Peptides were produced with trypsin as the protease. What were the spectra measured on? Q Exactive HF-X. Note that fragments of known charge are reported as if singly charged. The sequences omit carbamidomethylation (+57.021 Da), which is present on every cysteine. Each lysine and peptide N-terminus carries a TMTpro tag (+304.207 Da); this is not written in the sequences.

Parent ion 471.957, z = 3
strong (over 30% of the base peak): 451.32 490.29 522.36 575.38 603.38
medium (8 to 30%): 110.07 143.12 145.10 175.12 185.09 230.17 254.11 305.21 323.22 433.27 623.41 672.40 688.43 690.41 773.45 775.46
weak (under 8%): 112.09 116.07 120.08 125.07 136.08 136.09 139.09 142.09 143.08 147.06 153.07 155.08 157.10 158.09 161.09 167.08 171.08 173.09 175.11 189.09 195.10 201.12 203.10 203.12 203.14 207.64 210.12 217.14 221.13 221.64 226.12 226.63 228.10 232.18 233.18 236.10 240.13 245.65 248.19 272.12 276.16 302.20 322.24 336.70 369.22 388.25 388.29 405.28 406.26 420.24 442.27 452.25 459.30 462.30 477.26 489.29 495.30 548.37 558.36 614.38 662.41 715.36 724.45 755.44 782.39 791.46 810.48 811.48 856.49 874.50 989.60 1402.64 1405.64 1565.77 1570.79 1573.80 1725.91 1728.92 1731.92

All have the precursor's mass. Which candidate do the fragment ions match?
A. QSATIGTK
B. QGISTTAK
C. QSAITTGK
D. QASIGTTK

B, sequence QGISTTAK. Series b and y, matched ions: 2 for A, 10 for B, 2 for C and 2 for D.

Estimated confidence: very strong
Interpreted peaks:
ion	m/z
internal-TA-CO	145.10
internal-TA-H2O	155.08
internal-ST-CO	161.09
internal-ST-H2O	171.08
internal-TA	173.09
internal-TT-CO	175.11
internal-TT-H2O	185.09
internal-ST	189.09
internal-IS	201.12
internal-TT	203.10
cleaved tag	305.21
a1	405.28
b1	433.27
y1	451.32
a2	462.30
b2	490.29
y2	522.36
a3	575.38
b3	603.38
y3	623.41
a4	662.41
b4-H2O	672.40
b4	690.41
y4	724.45
b5-H2O	773.45
b5	791.46
y5	811.48
b6-H2O	874.50